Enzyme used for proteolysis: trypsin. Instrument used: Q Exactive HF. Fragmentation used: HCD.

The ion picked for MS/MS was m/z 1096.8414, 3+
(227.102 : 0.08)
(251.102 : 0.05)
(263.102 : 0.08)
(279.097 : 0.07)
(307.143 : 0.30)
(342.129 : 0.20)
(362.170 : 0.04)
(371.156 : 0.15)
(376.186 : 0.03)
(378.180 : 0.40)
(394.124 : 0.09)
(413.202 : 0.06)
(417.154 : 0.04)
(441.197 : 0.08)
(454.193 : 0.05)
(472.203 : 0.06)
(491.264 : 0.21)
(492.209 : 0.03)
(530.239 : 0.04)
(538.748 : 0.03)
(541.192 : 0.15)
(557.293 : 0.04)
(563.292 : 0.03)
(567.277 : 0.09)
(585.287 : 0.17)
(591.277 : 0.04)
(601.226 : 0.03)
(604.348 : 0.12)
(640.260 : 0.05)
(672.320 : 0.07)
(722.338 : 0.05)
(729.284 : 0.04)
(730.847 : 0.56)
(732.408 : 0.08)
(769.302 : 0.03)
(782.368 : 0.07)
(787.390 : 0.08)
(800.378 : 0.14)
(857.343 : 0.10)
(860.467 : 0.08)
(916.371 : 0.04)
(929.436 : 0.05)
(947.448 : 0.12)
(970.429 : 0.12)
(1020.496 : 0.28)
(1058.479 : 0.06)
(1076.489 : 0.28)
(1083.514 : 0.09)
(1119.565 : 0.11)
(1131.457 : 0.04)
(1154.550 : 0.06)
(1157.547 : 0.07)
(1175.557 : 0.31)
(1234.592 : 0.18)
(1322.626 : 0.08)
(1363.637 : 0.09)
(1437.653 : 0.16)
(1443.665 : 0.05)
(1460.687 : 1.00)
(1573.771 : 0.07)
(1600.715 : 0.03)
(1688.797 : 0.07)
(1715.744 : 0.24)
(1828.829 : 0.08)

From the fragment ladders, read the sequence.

The neutral mass calculated from the precursor m/z 1096.8414 and charge 3+ is 3287.502 Da.

We read the y series from the C-terminus, starting from water plus a proton (19.018):
y2 307.143: +288.125 = maybe C(+57.02) + K; order not shown
y3 378.180: +71.037 = A
y4 491.264: +113.084 = L/I
y5 604.348: +113.084 = L/I
y6 732.408: +128.060 = Q
y7 860.467: +128.059 = Q
y8 1020.496: +160.029 = C(+57.02)
y9 1119.565: +99.069 = V
y10 1234.592: +115.027 = D
y11 1363.637: +129.045 = E
y12 1460.687: +97.050 = P
y13 1573.771: +113.084 = L/I
y14 1688.797: +115.026 = D
Between the last y ion and the whole peptide (MH+): 1599.71 = a gap, not read here

b series, reading in from the N-terminus, initial value a proton (1.007):
b ion 371.156: +370.149 = a gap, not read here
b ion 472.203: +101.047 = T
b ion 585.287: +113.084 = L/I
b ion 672.320: +87.033 = S
b ion 800.378: +128.058 = Q
b ion 947.448: +147.070 = F
b ion 1076.489: +129.041 = E
b ion 1175.557: +99.068 = V
b ion 1322.626: +147.069 = F
b ion 1437.653: +115.027 = D
b ion 1600.715: +163.062 = Y
b ion 1715.744: +115.029 = D
b ion 1828.829: +113.085 = L/I

Partial sequence: [370.149]TLSQFEVFDYDLPEDVC(cam)QQLLA[288.125]. Mass does not tell L from I, so L stands for either.

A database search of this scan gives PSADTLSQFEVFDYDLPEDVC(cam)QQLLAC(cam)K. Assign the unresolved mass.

370.149 Da is PSAD, whose residues add up to 370.149.
288.125 Da is C(cam)K, whose residues add up to 288.126.
Whole peptide: calculated 3287.500 Da, measured 3287.502.

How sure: 99%
Ions assigned:
1460.687,y12
730.847,y12(2+)
378.180,y3
1175.557,b11
307.143,y2
1076.489,b10
1020.496,y8
1715.744,b15
491.264,y4
342.129,int. PED
1234.592,y10
585.287,b6
1437.653,b13
541.192,int. FDYD
371.156,b4
800.378,b8
604.348,y5
947.448,b9
1119.565,y9
394.124,int. DYD
1363.637,y11
567.277,b6-18
441.197,int. PEDV
1322.626,b12
1828.829,b16
860.467,y7
227.102,int. PE
787.390,y13(2+)
263.102,int. FD
732.408,y6
1157.547,b11-18
279.097,int. DY
782.368,b8-18
672.320,b7
1573.771,y13
1688.797,y14
1058.479,b10-18
472.203,b5
929.436,b9-18
454.193,b5-18
1443.665,y12-17
722.338,y12-17(2+)
251.102,int. DY-28
362.170,int. VFD
417.154,int. C(cam)QQ
729.284,int. PEDVC(cam)Q
530.239,int. C(cam)QQL
557.293,a6
492.209,int. SQFE
376.186,int. FEV
601.226,int. PEDVC(cam)
1600.715,b14